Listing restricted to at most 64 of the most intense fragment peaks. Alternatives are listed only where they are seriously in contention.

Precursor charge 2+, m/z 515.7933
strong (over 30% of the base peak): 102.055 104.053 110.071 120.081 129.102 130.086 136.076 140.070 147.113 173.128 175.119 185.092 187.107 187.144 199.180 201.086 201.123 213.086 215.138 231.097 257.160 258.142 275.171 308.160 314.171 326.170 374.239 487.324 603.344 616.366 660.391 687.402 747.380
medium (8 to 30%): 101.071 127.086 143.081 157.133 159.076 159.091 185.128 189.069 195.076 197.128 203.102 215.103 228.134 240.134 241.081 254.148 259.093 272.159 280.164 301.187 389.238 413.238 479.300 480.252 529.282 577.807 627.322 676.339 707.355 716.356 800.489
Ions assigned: 101.071 = immonium Q; 102.055 = a1+; 129.102 = y1-H2O+; 130.086 = y1-NH3+; 147.113 = y1+; 203.102 = a2+; 213.086 = b2-H2O+; 231.097 = b2+; 257.160 = y2-H2O+; 258.142 = y2-NH3+; 275.171 = y2+; 314.171 = int(IAE); 326.170 = b3-H2O+; 374.239 = y3+; 413.238 = int(AELV); 487.324 = y4+; 616.366 = y5+; 687.402 = y6+; 800.489 = y7+
Best hit: ETIAELVQK (prob. 99%)
PTMs: none | Mass error: +1.4 ppm | Share of listed intensity explained: 40% | Backbone bonds with an ion: 7 of 8 | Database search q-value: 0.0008 | Protein's organism: Drosophila melanogaster | Observed mass: 1029.572 Da

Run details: The origin of the sample is Drosophila melanogaster. Protein digestion was performed with trypsin. Instrument used: Q Exactive. Fragmentation used: HCD.